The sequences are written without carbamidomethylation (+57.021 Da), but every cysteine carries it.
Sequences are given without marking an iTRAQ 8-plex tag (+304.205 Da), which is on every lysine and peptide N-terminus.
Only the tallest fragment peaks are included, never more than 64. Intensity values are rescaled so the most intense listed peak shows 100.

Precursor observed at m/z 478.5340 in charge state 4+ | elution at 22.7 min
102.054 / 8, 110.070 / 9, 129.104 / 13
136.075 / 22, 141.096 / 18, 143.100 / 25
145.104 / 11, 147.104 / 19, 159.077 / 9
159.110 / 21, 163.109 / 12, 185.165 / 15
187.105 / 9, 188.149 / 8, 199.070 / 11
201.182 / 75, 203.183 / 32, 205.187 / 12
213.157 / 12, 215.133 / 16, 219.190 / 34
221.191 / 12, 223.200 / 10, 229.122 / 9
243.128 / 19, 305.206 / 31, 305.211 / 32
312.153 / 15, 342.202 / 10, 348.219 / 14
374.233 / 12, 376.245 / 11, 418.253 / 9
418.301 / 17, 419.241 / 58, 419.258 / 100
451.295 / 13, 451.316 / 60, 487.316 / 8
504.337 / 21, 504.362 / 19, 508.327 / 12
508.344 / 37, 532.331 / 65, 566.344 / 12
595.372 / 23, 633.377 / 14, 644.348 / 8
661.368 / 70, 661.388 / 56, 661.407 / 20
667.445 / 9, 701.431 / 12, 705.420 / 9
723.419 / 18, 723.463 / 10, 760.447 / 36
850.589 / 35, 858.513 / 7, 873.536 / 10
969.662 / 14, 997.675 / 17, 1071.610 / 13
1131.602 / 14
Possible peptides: {"NLEVIESVGASGK": 0.99}
Modified residues: only the fixed ones
Elemental formula: C69[13C]14H143N21[15N]2O27
Error: +7.0 ppm
Intensity explained: 37%
Precursor neutral mass: 1910.107 Da
Order not shown by the fragments: E6-V8, G9-A10
Assignments:
102.054 / 8 <E immonium>, 110.070 / 9 <n/a>, 129.104 / 13 <n/a>
136.075 / 22 <n/a>, 141.096 / 18 <n/a>, 143.100 / 25 <n/a>
145.104 / 11 <n/a>, 147.104 / 19 <n/a>, 159.077 / 9 <n/a>
159.110 / 21 <n/a>, 163.109 / 12 <n/a>, 185.165 / 15 <n/a>
187.105 / 9 <n/a>, 188.149 / 8 <n/a>, 199.070 / 11 <n/a>
201.182 / 75 <n/a>, 203.183 / 32 <n/a>, 205.187 / 12 <n/a>
213.157 / 12 <n/a>, 215.133 / 16 <n/a>, 219.190 / 34 <n/a>
221.191 / 12 <n/a>, 223.200 / 10 <n/a>, 229.122 / 9 <n/a>
243.128 / 19 <n/a>, 305.206 / 31 <n/a>, 305.211 / 32 <whole tag>
312.153 / 15 <n/a>, 342.202 / 10 <LEV internal>, 348.219 / 14 <n/a>
374.233 / 12 <n/a>, 376.245 / 11 <n/a>, 418.253 / 9 <n/a>
418.301 / 17 <n/a>, 419.241 / 58 <n/a>, 419.258 / 100 <b1>
451.295 / 13 <n/a>, 451.316 / 60 <y1>, 487.316 / 8 <n/a>
504.337 / 21 <a2>, 504.362 / 19 <n/a>, 508.327 / 12 <n/a>
508.344 / 37 <y2>, 532.331 / 65 <b2>, 566.344 / 12 <n/a>
595.372 / 23 <y3>, 633.377 / 14 <a3>, 644.348 / 8 <b3-NH3>
661.368 / 70 <n/a>, 661.388 / 56 <b3>, 661.407 / 20 <n/a>
667.445 / 9 <n/a>, 701.431 / 12 <n/a>, 705.420 / 9 <y5-H2O>
723.419 / 18 <y5>, 723.463 / 10 <n/a>, 760.447 / 36 <b4>
850.589 / 35 <n/a>, 858.513 / 7 <n/a>, 873.536 / 10 <b5>
969.662 / 14 <n/a>, 997.675 / 17 <n/a>, 1071.610 / 13 <b7-H2O>
1131.602 / 14 <n/a>

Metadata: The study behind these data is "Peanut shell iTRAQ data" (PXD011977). The material is from Arachis hypogaea. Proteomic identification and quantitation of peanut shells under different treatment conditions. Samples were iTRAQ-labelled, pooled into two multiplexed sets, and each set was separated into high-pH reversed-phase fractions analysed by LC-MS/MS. The sample: run type: fraction series; material: shell; extract: high-pH reversed-phase peptide fraction; itraq channels: mixed treatment conditions. Digestion of the proteins employed trypsin. Instrument | TripleTOF 5600.